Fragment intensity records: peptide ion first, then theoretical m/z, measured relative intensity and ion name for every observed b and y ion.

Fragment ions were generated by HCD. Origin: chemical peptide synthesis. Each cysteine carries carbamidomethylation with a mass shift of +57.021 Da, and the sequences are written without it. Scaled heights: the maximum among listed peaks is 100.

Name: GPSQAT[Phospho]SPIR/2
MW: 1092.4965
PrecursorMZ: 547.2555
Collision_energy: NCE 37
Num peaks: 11
155.081 100 b2
175.119 69 y1
242.114 42 b3
288.203 9 y2
370.172 13 b4
385.256 76 y3
441.209 8 b5
472.288 92 y4
518.745 6 y9++
724.339 5 y6
939.430 23 y8

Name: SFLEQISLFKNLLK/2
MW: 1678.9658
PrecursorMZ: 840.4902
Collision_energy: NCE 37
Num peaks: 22
147.113 17 y1
235.108 100 b2
260.197 12 y2
348.192 35 b3
373.281 6 y3
477.234 13 b4
481.805 3 y8++
487.324 17 y4
605.293 6 b5
615.419 19 y5
718.377 6 b6
762.487 18 y6
805.409 2 b7
875.571 8 y7
918.493 2 b8
962.603 40 y8
1075.687 19 y9
1203.746 9 y10
1307.699 5 b11
1332.789 10 y11
1420.783 2 b12
1445.873 3 y12

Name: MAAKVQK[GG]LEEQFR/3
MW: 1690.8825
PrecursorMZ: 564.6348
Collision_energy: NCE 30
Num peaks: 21
175.119 9 y1
203.085 21 b2
274.122 5 b3
322.187 5 y2
402.217 2 b4
436.245 4 b7++
450.246 12 y3
501.285 5 b5
532.280 8 y7++
579.289 31 y4
629.344 7 b6
645.844 8 y9++
708.331 49 y5
709.891 26 y10++
745.410 79 y11++
780.928 100 y12++
821.415 27 y6
871.482 3 b7
1063.553 11 y7
1191.612 14 y8
1290.680 8 y9

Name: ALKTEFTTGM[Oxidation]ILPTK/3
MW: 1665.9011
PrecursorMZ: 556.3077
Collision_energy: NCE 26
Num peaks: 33
147.113 11 y1
185.128 14 b2
248.160 8 y2
313.223 3 b3
345.213 100 y3
345.695 2 b6++
359.712 13 y6++
388.223 18 y7++
396.219 8 b7++
414.271 3 b4
438.747 29 y8++
446.742 2 b8++
458.297 40 y4
475.253 4 b9++
489.270 7 y9++
543.314 12 b5
548.771 14 b10++
562.805 1 y10++
571.381 41 y5
605.313 8 b11++
661.855 3 b12++
690.382 25 b6
718.417 24 y6
741.897 18 y13++
775.438 60 y7
791.430 17 b7
798.439 2 y14++
876.486 30 y8
892.477 6 b8
949.499 7 b9
977.534 5 y9
1096.534 8 b10
1209.618 5 b11

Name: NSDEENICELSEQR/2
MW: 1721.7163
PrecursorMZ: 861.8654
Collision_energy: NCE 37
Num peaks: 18
175.119 24 y1
202.082 34 b2
303.178 45 y2
317.109 14 b3
432.220 11 y3
446.152 11 b4
519.252 43 y4
575.194 8 b5
632.336 37 y5
689.237 3 b6
761.379 27 y6
802.321 3 b7
921.409 100 y7
1034.494 30 y8
1148.536 35 y9
1277.579 18 y10
1406.622 8 y11
1521.649 6 y12

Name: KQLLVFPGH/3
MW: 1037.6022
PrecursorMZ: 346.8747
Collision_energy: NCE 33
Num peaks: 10
155.579 6 y3++
156.077 100 y1
213.098 40 y2
229.113 2 y4++
257.161 6 b2
310.151 58 y3
370.245 20 b3
457.219 12 y4
483.329 20 b4
582.397 9 b5

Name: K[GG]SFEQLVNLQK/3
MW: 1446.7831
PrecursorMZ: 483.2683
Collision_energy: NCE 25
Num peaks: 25
147.113 10 y1
251.653 1 y4++
275.171 9 y2
301.187 11 y5++
303.648 7 b4++
330.177 8 b2
357.729 6 y6++
367.677 17 b5++
388.255 10 y3
421.758 2 y7++
424.219 12 b6++
473.753 3 b7++
477.246 18 b3
486.280 2 y8++
502.298 79 y4
530.775 1 b8++
587.317 2 b9++
601.367 100 y5
606.288 31 b4
714.451 46 y6
734.347 79 b5
842.509 7 y7
847.431 39 b6
946.499 4 b7
1060.542 1 b8

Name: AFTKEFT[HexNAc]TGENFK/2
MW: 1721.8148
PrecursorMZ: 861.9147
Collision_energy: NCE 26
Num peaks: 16
147.113 29 y1
219.113 49 b2
294.181 42 y2
320.160 64 b3
408.224 59 y3
448.255 34 b4
577.298 92 b5
594.288 89 y5
695.336 73 y6
702.338 49 y10++
724.366 96 b6
752.862 54 y11++
826.396 12 y12++
999.463 49 y7
1146.531 78 y8
1275.574 100 y9

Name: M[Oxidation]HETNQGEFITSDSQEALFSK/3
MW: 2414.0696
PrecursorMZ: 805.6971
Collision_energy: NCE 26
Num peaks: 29
147.113 14 y1
234.145 32 y2
285.102 9 b2
379.150 5 b6++
381.213 41 y3
407.661 9 b7++
414.144 5 b3
472.182 36 b8++
494.297 23 y4
545.717 36 b9++
565.334 18 y5
602.259 9 b10++
606.791 9 y11++
629.235 5 b5
652.782 23 b11++
694.377 14 y6
757.293 18 b6
814.315 9 b7
822.436 14 y7
909.468 27 y8
943.357 77 b8
961.397 9 b17++
1024.495 41 y9
1090.426 73 b9
1111.527 59 y10
1203.510 18 b10
1212.574 100 y11
1325.658 18 y12
1472.727 5 y13